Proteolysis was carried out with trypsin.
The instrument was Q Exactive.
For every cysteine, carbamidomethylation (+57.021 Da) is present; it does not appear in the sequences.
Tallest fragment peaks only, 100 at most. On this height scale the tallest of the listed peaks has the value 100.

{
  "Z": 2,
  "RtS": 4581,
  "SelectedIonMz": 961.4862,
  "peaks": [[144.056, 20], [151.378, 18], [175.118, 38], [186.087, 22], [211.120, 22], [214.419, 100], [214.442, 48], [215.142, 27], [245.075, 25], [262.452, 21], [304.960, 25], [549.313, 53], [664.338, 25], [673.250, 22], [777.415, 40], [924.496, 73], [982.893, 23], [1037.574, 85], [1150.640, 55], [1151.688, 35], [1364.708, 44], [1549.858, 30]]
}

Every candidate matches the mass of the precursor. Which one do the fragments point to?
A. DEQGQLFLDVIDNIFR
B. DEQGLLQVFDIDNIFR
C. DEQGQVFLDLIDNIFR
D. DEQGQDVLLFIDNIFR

Option D, DEQGQDVLLFIDNIFR. Per candidate, the matched b and y ions number 6 for A, 6 for B, 6 for C and 10 for D.

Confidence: 0.99
Peak annotations:
- 175.118: y1 +R
- 549.313: y4 +NIF
- 664.338: y5 +D
- 777.415: y6 +I
- 924.496: y7 +F
- 1037.574: y8 +L
- 1150.640: y9 +L
- 1549.858: y13
- 245.075: b2 +DE
- 673.250: b6
- 186.087: int QG